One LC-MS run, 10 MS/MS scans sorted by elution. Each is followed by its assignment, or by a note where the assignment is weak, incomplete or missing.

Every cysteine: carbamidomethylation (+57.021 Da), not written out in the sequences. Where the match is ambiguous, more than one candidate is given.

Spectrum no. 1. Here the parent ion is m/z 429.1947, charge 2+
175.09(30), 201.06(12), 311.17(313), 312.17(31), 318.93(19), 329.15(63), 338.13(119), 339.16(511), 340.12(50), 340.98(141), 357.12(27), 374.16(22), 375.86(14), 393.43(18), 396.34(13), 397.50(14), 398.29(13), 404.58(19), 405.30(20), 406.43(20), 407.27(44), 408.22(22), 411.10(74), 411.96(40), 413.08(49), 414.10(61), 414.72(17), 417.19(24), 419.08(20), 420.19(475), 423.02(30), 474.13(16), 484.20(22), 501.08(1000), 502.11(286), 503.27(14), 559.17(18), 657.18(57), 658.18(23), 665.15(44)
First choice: EAGVYM(diox)R
P(correct): 90%
Precursor error: -0.1 ppm | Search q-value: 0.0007 | Taxon: Escherichia coli
Annotated peaks: 175.09 [y1], 338.13 [y2], 339.16 [b4-H2O], 357.12 [b4], 420.19 [precursor-H2O++], 484.20 [y3-NH3], 501.08 [y3], 502.11 [y3 M+1], 657.18 [y5], 658.18 [y5 M+1], 665.15 [b6-H2O]

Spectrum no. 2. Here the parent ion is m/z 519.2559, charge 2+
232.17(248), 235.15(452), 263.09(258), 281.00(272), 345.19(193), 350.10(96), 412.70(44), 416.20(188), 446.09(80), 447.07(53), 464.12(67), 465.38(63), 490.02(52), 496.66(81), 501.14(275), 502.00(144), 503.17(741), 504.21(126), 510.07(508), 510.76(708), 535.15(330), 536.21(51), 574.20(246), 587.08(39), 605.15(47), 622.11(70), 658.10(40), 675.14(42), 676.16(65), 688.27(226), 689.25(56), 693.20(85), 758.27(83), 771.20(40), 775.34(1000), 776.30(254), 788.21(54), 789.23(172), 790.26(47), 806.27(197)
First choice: M(diox)VSNASALGR
P(correct): 85%
Precursor error: +0.1 ppm | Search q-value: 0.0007 | Taxon: Escherichia coli
Annotated peaks: 232.17 [y2], 235.15 [a2], 263.09 [b2], 345.19 [y3], 350.10 [b3], 416.20 [y4], 446.09 [b4-H2O], 464.12 [b4], 503.17 [y5], 504.21 [y5 M+1], 510.07 [precursor-H2O++], 535.15 [b5], 536.21 [b5 M+1], 574.20 [y6], 605.15 [b6-NH3], 622.11 [b6], 675.14 [b7-H2O], 676.16 [b7-NH3], 688.27 [y7], 689.25 [y7 M+1], 693.20 [b7], 758.27 [y8-NH3], 775.34 [y8], 776.30 [y8 M+1], 788.21 [b8-H2O], 789.23 [b8-NH3], 790.26 [b8-NH3 M+1], 806.27 [b8]

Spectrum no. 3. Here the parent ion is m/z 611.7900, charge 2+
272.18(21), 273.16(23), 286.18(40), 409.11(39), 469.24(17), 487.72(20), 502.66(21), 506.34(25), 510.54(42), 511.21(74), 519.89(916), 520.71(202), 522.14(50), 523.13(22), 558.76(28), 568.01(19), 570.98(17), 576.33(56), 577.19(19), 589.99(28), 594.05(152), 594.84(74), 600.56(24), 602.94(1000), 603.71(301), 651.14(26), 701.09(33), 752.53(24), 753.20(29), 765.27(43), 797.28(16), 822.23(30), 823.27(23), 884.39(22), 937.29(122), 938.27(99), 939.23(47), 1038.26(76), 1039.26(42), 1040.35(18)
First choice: ALTN(deam)GNELM(ox)SR
P(correct): 95%
Precursor error: -0.4 ppm | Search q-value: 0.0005 | Taxon: Escherichia coli
Annotated peaks: 286.18 [b3], 409.11 [y3], 519.89 [y9++], 522.14 [y4], 523.13 [y4 M+1], 576.33 [y10++], 602.94 [precursor-H2O++], 651.14 [y5], 701.09 [b7], 765.27 [y6], 797.28 [b8-NH3], 822.23 [y7], 937.29 [y8], 1038.26 [y9], 1039.26 [y9 M+1]

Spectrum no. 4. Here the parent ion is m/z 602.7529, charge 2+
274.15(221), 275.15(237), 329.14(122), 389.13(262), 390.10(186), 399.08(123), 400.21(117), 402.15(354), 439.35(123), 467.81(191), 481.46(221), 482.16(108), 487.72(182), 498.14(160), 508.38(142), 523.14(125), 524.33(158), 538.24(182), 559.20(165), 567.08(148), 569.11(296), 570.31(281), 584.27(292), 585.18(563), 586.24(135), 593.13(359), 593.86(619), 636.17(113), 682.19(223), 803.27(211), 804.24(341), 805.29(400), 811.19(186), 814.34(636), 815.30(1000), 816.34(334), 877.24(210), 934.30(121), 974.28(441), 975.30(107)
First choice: TEYELACM(diox)R
P(correct): 90%
Precursor error: +1.0 ppm | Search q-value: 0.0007 | Taxon: Escherichia coli
Annotated peaks: 487.72 [y7++], 498.14 [y3], 523.14 [b4], 569.11 [y4], 593.86 [precursor-H2O++], 636.17 [b5], 682.19 [y5], 811.19 [y6], 974.28 [y7], 975.30 [y7 M+1]

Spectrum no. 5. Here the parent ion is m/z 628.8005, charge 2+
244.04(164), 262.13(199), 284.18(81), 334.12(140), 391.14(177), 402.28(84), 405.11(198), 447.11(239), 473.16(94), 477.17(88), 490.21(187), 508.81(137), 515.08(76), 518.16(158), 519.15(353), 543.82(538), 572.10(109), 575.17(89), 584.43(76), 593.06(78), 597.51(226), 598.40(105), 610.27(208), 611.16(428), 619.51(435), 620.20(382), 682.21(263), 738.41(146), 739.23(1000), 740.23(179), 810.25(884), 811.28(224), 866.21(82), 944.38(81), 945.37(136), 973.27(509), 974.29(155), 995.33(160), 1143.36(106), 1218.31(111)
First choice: LGLM(diox)AGYQESR
P(correct): 90%
Precursor error: -0.2 ppm | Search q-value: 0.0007 | Taxon: Escherichia coli
Annotated peaks: 244.04 [y2-H2O], 262.13 [y2], 284.18 [b3], 391.14 [y3], 447.11 [b4], 490.21 [a5], 518.16 [b5], 519.15 [y4], 543.82 [y9++], 572.10 [y10++], 575.17 [b6], 619.51 [precursor-H2O++], 682.21 [y5], 739.23 [y6], 740.23 [y6 M+1], 810.25 [y7], 811.28 [y7 M+1], 866.21 [b8], 973.27 [y8], 974.29 [y8 M+1], 995.33 [b9], 1143.36 [y10]

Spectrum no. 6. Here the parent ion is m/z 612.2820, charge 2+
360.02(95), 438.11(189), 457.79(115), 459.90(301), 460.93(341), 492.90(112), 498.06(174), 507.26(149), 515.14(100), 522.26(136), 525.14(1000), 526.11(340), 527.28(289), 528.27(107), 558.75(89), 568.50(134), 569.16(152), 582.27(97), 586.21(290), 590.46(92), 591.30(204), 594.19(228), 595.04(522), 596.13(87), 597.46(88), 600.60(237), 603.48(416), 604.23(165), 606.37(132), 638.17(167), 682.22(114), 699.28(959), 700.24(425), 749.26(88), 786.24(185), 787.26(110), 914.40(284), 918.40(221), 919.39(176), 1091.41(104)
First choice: AQSLDALSSM(ox)AN
P(correct): 90%
Precursor error: -0.4 ppm | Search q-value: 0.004 | Taxon: Escherichia coli
Annotated peaks: 438.11 [y4], 498.06 [b5-NH3], 515.14 [b5], 525.14 [y5], 526.11 [y5 M+1], 569.16 [b6-NH3], 586.21 [b6], 603.48 [precursor-H2O++], 638.17 [y6], 682.22 [b7-NH3], 699.28 [b7], 700.24 [b7 M+1], 786.24 [b8], 787.26 [b8 M+1], 1091.41 [b11]

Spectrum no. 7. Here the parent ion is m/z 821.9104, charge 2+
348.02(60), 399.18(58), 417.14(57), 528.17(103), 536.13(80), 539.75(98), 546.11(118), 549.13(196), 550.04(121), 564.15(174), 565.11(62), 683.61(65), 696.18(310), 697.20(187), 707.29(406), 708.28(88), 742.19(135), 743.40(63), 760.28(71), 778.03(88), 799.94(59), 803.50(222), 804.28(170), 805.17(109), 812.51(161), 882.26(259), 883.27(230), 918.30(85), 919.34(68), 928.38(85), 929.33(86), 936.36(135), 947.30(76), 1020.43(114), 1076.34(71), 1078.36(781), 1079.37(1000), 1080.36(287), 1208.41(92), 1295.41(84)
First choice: SPM(diox)FQSLLPQYATK
P(correct): 40%
Annotated peaks: 348.02 [b3], 707.29 [y6], 708.28 [y6 M+1], 918.30 [b8-H2O], 936.36 [b8], 1020.43 [y9], 1295.41 [y11]

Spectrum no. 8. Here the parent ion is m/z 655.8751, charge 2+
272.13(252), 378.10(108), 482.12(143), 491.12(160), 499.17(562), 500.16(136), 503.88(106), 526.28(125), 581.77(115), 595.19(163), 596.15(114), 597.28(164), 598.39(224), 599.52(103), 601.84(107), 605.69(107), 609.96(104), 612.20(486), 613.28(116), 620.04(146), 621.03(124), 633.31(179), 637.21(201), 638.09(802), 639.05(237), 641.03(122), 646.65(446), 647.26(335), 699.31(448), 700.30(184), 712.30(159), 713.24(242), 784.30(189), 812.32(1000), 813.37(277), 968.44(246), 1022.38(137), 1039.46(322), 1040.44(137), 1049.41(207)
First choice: N(deam)NLGVISLNLPR
P(correct): 60%
Also possible: NN(deam)LGVISLNLPR [35%]
Taxon: Escherichia coli
Annotated peaks, taking the likeliest candidate: 272.13 [y2], 482.12 [b5-NH3 or y4-NH3], 499.17 [y4 or b5], 595.19 [b6-NH3 or y5-NH3], 598.39 [y11++], 612.20 [b6 or y5], 646.65 [precursor-H2O++], 699.31 [y6], 700.30 [y6 M+1], 784.30 [a8], 812.32 [y7 or b8], 968.44 [y9], 1022.38 [b10-NH3], 1039.46 [b10], 1040.44 [b10 M+1]

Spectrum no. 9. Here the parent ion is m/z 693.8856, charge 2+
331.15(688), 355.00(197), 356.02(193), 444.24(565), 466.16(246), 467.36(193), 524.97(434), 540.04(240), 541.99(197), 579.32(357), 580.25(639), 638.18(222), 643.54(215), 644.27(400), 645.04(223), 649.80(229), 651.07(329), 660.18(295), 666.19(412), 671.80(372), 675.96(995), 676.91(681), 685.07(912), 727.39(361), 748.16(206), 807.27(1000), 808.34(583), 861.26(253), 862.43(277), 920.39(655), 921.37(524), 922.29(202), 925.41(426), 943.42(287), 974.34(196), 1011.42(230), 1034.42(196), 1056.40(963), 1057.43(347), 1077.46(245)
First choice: (+26)-AALANIFSELPSK
P(correct): 45%
Also possible: (+26)-AALANLFSELPSK [45%]
Annotated peaks, taking the likeliest candidate: 331.15 [y3], 444.24 [y4], 580.25 [b6], 660.18 [y6], 685.07 [precursor-H2O++], 727.39 [b7], 807.27 [y7], 808.34 [y7 M+1], 920.39 [y8], 925.41 [b9-H2O], 943.42 [b9], 1034.42 [y9], 1056.40 [b10], 1057.43 [b10 M+1]

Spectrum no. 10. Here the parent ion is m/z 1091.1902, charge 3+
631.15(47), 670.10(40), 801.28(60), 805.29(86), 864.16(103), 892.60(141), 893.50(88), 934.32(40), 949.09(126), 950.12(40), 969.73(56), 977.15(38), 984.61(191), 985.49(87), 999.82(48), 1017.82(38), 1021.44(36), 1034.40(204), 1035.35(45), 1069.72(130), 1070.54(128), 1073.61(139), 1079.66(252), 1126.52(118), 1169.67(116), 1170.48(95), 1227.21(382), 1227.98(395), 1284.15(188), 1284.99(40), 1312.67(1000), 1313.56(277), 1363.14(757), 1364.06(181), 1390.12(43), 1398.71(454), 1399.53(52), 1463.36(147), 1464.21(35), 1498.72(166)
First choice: EFAEATGIDSLAVAIGTAHGM(diox)YASAPALDFSR
P(correct): 35%
Annotated peaks: 631.15 [b6-H2O], 801.28 [b8-H2O], 805.29 [y7], 864.16 [y16++], 892.60 [y17++], 934.32 [b9], 949.09 [y18++], 984.61 [y19++], 1021.44 [b10], 1034.40 [y10 or y20++], 1069.72 [y21++], 1126.52 [y22++], 1169.67 [y23++], 1227.21 [y24++], 1363.14 [y27++], 1498.72 [y30++]

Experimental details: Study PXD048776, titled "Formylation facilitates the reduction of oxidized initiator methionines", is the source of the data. The specimen is from Escherichia coli. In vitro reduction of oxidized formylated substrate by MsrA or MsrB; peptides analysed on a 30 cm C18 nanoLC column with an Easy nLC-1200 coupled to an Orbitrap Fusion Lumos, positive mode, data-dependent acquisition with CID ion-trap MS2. Recorded for this sample: method: C18 nanoLC, Orbitrap Fusion Lumos, positive mode, DDA CID. Enzymatic digestion was performed using trypsin. Precursor fragmentation: CID. Fragment m/z values are accurate only to about 0.5.